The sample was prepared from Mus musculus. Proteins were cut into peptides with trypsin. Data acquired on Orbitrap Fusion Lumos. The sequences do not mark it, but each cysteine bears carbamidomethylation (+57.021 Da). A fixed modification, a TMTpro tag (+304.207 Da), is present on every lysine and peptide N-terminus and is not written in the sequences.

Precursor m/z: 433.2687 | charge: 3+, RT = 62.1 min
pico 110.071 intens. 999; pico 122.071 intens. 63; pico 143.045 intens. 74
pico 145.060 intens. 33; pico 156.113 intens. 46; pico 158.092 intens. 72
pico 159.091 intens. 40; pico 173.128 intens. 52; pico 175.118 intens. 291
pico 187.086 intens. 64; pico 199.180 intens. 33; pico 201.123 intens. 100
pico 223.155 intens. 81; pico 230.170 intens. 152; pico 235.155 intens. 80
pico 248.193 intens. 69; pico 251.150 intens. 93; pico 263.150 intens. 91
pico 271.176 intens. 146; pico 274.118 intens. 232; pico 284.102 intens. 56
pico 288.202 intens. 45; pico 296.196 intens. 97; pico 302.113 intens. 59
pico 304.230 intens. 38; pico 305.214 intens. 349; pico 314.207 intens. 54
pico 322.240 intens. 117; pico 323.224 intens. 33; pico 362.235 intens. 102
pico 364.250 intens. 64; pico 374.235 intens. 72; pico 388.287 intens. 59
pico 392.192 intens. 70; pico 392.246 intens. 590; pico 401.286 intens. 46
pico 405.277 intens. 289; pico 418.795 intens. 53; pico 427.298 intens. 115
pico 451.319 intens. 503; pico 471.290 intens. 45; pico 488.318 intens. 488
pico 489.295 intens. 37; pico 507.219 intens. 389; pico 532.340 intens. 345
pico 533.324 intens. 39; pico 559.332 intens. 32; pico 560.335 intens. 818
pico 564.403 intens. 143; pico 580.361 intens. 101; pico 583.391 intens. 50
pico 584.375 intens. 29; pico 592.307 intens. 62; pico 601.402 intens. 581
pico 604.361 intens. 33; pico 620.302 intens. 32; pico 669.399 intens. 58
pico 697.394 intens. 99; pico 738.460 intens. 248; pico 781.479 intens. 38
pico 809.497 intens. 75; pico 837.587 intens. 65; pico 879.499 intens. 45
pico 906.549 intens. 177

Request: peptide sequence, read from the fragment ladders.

The precursor is at m/z 433.2687, its charge is 3+, and its neutral mass is 1296.784 Da.

y ions: C-terminus first, starting mass water plus a proton (19.018):
y1 175.118: +156.100 = R
y2 288.202: +113.084 = L/I
y3 401.286: +113.084 = L/I
y4 488.318: +87.032 = S
y5 601.402: +113.084 = L/I
y6 738.460: +137.058 = H
y7 809.497: +71.037 = A
y8 906.549: +97.052 = P
Mass difference, last y ion to MH+: 391.24 = S with the terminal +304.21

Take a proton (1.007) as the start and read the b series from the N-terminus:
b1 392.246: +391.239 = S with the terminal +304.21
b2 489.295: +97.049 = P
b3 560.335: +71.040 = A
b4 697.394: +137.059 = H

This spectrum was matched to SPAHLSLIR, which has a computed mass of 1296.784 Da. Telling L from I takes more than these masses.

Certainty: 99%
Explained peaks: 175.12 = y_1; 288.20 = y_2; 401.29 = y_3; 488.32 = y_4; 601.40 = y_5; 738.46 = y_6; 809.50 = y_7; 906.55 = y_8; 392.25 = b_1; 489.30 = b_2; 560.34 = b_3; 697.39 = b_4; 158.09 = y_1-NH3; 271.18 = y_2-NH3; 583.39 = y_5-H2O; 584.38 = y_5-NH3; 471.29 = b_2-H2O; 879.50 = b_6-H2O; 364.25 = a_1; 532.34 = a_3; 669.40 = a_4; 173.13 = internal-LS-CO; 201.12 = internal-LS; 223.16 = internal-HL-CO; 251.15 = internal-HL; 296.20 = internal-LSL-H2O; 314.21 = internal-LSL; 110.07 = Imm-H; 305.21 = intact tag